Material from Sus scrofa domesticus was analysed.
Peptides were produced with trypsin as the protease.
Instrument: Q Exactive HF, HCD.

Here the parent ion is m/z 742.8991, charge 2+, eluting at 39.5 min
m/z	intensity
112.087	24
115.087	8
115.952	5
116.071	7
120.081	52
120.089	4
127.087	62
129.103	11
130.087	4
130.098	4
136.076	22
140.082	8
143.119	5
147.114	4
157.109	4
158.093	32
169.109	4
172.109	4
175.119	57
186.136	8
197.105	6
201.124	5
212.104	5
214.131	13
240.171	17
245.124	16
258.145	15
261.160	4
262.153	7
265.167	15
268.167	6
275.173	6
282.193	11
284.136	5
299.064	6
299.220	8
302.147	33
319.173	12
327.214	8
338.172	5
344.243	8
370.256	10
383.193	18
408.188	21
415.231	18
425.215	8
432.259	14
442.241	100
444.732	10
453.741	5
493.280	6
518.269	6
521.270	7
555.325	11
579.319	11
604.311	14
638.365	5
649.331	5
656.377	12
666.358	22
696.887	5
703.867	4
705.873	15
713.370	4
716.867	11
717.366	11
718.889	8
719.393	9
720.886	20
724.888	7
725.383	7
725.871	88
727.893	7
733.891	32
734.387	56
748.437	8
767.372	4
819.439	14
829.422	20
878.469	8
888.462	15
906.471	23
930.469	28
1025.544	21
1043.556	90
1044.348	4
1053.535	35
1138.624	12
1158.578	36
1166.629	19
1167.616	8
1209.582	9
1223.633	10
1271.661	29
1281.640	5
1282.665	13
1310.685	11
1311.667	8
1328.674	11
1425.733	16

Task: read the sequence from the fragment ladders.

The precursor sits at m/z 742.8991 with charge 2+, so the neutral mass is 1483.784 Da.

Take water plus a proton (19.018) as the start and read the y series from the C-terminus:
y1 175.119: +156.101 = R
y2 262.153: +87.034 = S
y3 319.173: +57.020 = G
y4 432.259: +113.086 = L/I
y5 579.319: +147.060 = F
y6 666.358: +87.039 = S
y7 829.422: +163.064 = Y
y8 930.469: +101.047 = T
y9 1043.556: +113.087 = L/I
y10 1158.578: +115.022 = D
y11 1271.661: +113.083 = L/I
Beyond the last y ion, up to the whole peptide (MH+): 213.13 = R with the terminal +57.02

Stepping through the b ions from the N-terminus, beginning from a proton (1.007):
b1 214.131: +213.124 = R with the terminal +57.02
b2 327.214: +113.083 = L/I
b3 442.241: +115.027 = D
b4 555.325: +113.084 = L/I
b5 656.377: +101.052 = T
b6 819.439: +163.062 = Y
b7 906.471: +87.032 = S
b8 1053.535: +147.064 = F
b9 1166.629: +113.094 = L/I
b10 1223.633: +57.004 = G
Gap from the last b ion to MH+ - H2O: 243.15 = possibly R + S (order not shown)

Sequence matched: [Carbamidomethyl]-RLDLTYSFLGSR (theoretical mass 1483.778 Da). The ladders do not distinguish L from I.

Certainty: 0.90
Peak annotations: 112.087 = imm R-NH3, 120.081 = imm F, 136.076 = imm Y, 157.109 = y1-H2O, 158.093 = y1-NH3, 175.119 = y1, 186.136 = a1, 214.131 = b1, 245.124 = y2-NH3, 258.145 = int LGS, 261.160 = int FL, 262.153 = y2, 299.220 = a2, 302.147 = y3-NH3, 319.173 = y3, 327.214 = b2, 415.231 = y4-NH3, 425.215 = b3-NH3, 432.259 = y4, 442.241 = b3, 444.732 = b7-H2O++, 453.741 = b7++, 518.269 = b8-H2O++, 555.325 = b4, 579.319 = y5, 638.365 = b5-H2O, 649.331 = y6-NH3, 656.377 = b5, 666.358 = y6, 733.891 = precursor-H2O++, 734.387 = precursor-NH3++, 819.439 = b6, 829.422 = y7, 878.469 = a7, 888.462 = b7-H2O, 906.471 = b7, 930.469 = y8, 1025.544 = y9-H2O, 1043.556 = y9, 1053.535 = b8, 1138.624 = a9, 1158.578 = y10, 1166.629 = b9, 1223.633 = b10, 1271.661 = y11, 1310.685 = b11